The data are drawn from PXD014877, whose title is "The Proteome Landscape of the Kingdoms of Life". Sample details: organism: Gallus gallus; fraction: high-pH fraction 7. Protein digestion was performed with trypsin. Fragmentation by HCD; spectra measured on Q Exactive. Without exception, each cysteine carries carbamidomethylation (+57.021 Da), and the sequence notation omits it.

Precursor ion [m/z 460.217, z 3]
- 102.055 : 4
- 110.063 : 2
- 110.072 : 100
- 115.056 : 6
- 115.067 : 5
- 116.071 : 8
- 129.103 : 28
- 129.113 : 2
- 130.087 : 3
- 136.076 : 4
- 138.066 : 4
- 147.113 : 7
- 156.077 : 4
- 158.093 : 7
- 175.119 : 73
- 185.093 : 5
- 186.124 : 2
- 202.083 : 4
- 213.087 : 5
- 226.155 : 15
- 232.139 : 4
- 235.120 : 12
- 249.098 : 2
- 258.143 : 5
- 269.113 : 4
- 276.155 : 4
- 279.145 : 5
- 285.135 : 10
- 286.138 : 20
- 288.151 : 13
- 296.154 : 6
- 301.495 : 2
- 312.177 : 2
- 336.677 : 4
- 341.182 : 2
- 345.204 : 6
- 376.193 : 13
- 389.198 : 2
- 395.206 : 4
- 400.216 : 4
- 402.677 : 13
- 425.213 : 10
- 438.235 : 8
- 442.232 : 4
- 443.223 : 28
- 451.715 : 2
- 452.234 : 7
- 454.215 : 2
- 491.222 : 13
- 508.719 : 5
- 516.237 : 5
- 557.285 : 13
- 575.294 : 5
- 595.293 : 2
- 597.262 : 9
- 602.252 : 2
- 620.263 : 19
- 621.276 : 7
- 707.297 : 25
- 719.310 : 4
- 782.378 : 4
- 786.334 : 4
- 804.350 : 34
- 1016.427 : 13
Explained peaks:
175.119,y1
376.193,y3
491.222,y4
620.263,y5
707.297,y6
804.350,y7
402.677,y7^2
1016.427,y9
508.719,y9^2
235.120,b2
575.294,b5
288.151,b5^2
336.677,b6^2
158.093,y1-NH3
602.252,y5-H2O
786.334,y7-H2O
345.204,b3-H2O
557.285,b5-H2O
279.145,b5-H2O^2
454.215,p-H2O^3
185.093,internal PS
202.083,internal NS
213.087,internal PD
226.155,internal PK
341.182,internal KPD
438.235,internal PKPD
102.055,immonium E
110.072,immonium H
129.113,immonium R
Suggested sequence: HPKPDPSEDNSR (secure)
Modified residues: none; Formula: C56H87N19O22; Theoretical neutral mass: 1377.6273 Da; Cleavages seen: 8 of 11; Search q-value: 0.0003; Order not fixed by the main ion series: H1-P2, P4-D5, N10-S11